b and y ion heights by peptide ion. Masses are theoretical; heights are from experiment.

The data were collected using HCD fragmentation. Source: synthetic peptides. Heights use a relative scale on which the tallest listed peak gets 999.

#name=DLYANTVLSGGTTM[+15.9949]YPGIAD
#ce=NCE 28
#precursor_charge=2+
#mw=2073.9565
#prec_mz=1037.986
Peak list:
134.045   20 y1; 205.082   50 y2; 229.118   53 b2; 392.182   114 b3; 463.219   79 b4; 472.240   999 y5;
577.262   58 b5; 635.304   232 y6; 678.309   88 b6; 777.378   128 b7; 782.339   36 y7; 890.462   92 b8;
977.494   56 b9; 1034.515   33 b10; 1185.509   41 y12; 1298.593   57 y13

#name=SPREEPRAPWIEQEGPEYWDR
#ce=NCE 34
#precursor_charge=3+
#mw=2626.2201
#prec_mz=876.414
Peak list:
175.119   999 y1; 185.092   45 b2; 290.146   76 y2; 341.193   101 b3; 426.720   342 b7^2; 433.196   26 y6^2;
462.238   76 b8^2; 470.236   104 b4; 476.225   78 y3; 599.278   665 b5; 603.804   55 b10^2; 639.289   329 y4;
660.346   84 b11^2; 724.868   221 b12^2; 788.897   72 b13^2; 852.432   41 b7; 853.418   309 b14^2; 865.384   232 y6;
881.929   224 b15^2; 922.405   568 y7; 994.977   511 b17^2; 1014.982   760 y16^2; 1051.448   241 y8; 1076.508   115 b18^2;
1144.024   116 y18^2; 1169.548   55 b19^2; 1179.506   160 y9; 1227.062   368 b20^2; 1308.549   275 y10; 1421.633   90 y11;
1704.765   61 y13

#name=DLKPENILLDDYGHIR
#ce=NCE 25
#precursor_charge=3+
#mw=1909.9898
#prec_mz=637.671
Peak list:
175.119   102 y1; 229.118   182 b2; 323.177   59 y5^2; 349.179   68 b6^2; 405.721   110 b7^2; 438.204   271 y7^2;
462.263   93 b8^2; 494.746   481 y8^2; 645.347   255 y5; 697.352   454 b6; 777.899   343 y13^2; 810.436   712 b7;
875.401   999 y7; 923.520   371 b8; 988.485   829 y8; 1101.569   111 y9

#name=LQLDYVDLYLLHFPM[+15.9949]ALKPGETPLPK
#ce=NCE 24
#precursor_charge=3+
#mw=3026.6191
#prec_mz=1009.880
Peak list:
147.113   101 y1; 242.150   926 b2; 244.166   331 y2; 355.234   108 b3; 470.261   122 b4; 838.467   255 y8;
839.953   167 y15^2; 847.420   92 b7; 896.495   210 y16^2; 953.037   207 y17^2; 1034.569   130 y18^2; 1091.111   136 y19^2;
1148.624   220 y20^2; 1198.158   494 y21^2; 1236.651   179 b10; 1279.690   160 y22^2; 1337.203   150 y23^2; 1393.745   566 y24^2;
1394.771   999 y13

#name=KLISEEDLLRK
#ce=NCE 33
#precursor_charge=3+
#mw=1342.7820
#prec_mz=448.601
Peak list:
147.113   146 y1; 208.653   29 y3^2; 242.186   97 b2; 265.195   290 y4^2; 303.214   237 y2; 322.708   89 y5^2;
355.270   196 b3; 387.229   78 y6^2; 416.298   864 y3; 442.302   92 b4; 451.751   89 y7^2; 495.267   430 y8^2;
529.382   623 y4; 551.809   235 y9^2; 571.345   221 b5; 599.346   22 b10^2; 608.351   131 y10^2; 644.409   729 y5;
700.388   57 b6; 773.452   459 y6; 815.415   183 b7; 902.494   221 y7; 989.526   999 y8; 1102.610   54 y9

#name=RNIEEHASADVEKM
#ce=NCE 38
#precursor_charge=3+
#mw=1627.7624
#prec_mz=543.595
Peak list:
150.058   64 y1; 278.153   106 y2; 384.235   33 b3; 390.193   444 b6^2; 407.196   16 y3; 425.712   222 b7^2;
469.228   194 b8^2; 504.746   68 b9^2; 506.264   20 y4; 513.278   116 b4; 562.260   999 b10^2; 611.794   35 b11^2;
621.291   12 y5; 642.321   382 b5; 676.315   32 b12^2; 692.328   12 y6; 779.379   111 b6; 850.398   44 y8;
850.417   44 b7; 1123.513   42 b10

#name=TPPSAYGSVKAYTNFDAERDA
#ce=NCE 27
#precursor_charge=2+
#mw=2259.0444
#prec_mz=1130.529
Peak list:
199.108   191 b2; 361.183   67 y3; 454.230   146 b5; 561.263   373 y5; 617.293   136 b6; 761.346   76 b8;
822.387   111 y15^2; 860.415   125 b9; 903.918   115 y16^2; 939.437   80 y17^2; 988.510   81 b10; 1028.492   110 b19^2;
1031.479   748 y19^2; 1038.449   176 y9; 1059.547   139 b11; 1080.006   999 y20^2; 1086.006   296 b20^2; 1201.512   262 y10;
1222.610   64 b12; 1272.549   286 y11; 1400.644   284 y12; 1643.766   151 y15; 1806.829   99 y16

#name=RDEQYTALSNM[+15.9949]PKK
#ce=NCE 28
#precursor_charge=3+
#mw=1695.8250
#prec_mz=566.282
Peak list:
147.113   166 y1; 260.152   12 y4^2; 265.122   87 b4^2; 272.135   31 b2; 275.208   29 y2; 317.173   25 y5^2;
346.654   85 b5^2; 360.689   141 y6^2; 372.261   244 y3; 397.177   482 b6^2; 401.178   90 b3; 417.231   318 y7^2;
432.696   92 b7^2; 452.750   206 y8^2; 489.238   44 b8^2; 503.273   122 y9^2; 519.296   74 y4; 529.237   899 b4;
532.754   72 b9^2; 584.805   24 y10^2; 633.339   196 y5; 663.293   42 b11^2; 692.300   635 b5; 720.371   999 y6;
793.348   287 b6; 833.455   644 y7; 864.385   821 b7; 904.492   526 y8; 977.469   101 b8; 1005.540   189 y9;
1064.501   21 b9; 1168.603   21 y10; 1325.579   27 b11

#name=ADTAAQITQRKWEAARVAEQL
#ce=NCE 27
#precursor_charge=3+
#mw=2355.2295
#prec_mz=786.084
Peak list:
132.102   84 y1; 187.071   182 b2; 260.160   39 y2; 288.119   317 b3; 359.156   246 b4; 430.193   176 b5;
558.252   105 b6; 592.823   58 b11^2; 671.336   98 b7; 685.862   177 b12^2; 728.905   118 y12^2; 750.384   100 b13^2;
772.384   22 b8; 792.934   169 y13^2; 843.458   707 y14^2; 857.484   173 y8; 899.471   62 b16^2; 900.000   697 y15^2;
964.029   927 y16^2; 984.524   58 b18^2; 986.527   208 y9; 999.548   999 y17^2; 1035.066   496 y18^2; 1049.045   166 b19^2;
1056.543   30 b10; 1085.590   249 y19^2; 1113.075   108 b20^2; 1143.104   59 y20^2; 1172.606   180 y10; 1184.638   61 b11

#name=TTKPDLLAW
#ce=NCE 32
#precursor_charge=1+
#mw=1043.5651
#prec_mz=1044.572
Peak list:
428.250   137 b4; 543.277   356 b5; 656.361   473 b6; 714.382   999 y6; 769.445   591 b7; 840.483   806 b8;
842.477   444 y7

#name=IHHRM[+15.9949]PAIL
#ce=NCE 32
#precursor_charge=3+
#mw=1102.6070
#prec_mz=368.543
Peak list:
132.102   999 y1; 245.186   38 y2; 251.150   898 b2; 272.659   168 b4^2; 346.176   935 b5^2; 388.209   71 b3;
394.703   252 b6^2; 430.221   549 b7^2; 544.310   90 b4; 691.346   117 b5; 859.436   47 b7